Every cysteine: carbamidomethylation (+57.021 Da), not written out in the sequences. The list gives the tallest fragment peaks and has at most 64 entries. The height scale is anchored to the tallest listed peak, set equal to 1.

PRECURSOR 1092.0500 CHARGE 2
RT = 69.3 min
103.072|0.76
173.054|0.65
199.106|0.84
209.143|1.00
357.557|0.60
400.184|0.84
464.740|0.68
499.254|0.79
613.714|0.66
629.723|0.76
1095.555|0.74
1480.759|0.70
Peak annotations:
  199.11 b2+
  400.18 b4+
  499.25 b5+
  1095.56 y9+
Putative IDs:
#1 [Delta:H(2)C(2)]-TASNVEEAFINTAKEIYEK: long shot, 35%
Observed mass: 2182.085 Da

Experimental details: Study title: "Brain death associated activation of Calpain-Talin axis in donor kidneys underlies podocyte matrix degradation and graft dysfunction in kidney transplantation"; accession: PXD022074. Taxon: Homo sapiens. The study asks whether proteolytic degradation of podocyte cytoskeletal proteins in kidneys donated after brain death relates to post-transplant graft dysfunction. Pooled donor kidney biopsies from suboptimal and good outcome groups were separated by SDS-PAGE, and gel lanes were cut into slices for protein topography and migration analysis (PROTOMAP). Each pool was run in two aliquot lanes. Conditions of this sample: run type: fraction series; material: kidney cortex biopsy, pooled; fraction: gel slice 20. Enzymatic digestion was performed using trypsin. Instrument | Q Exactive HF.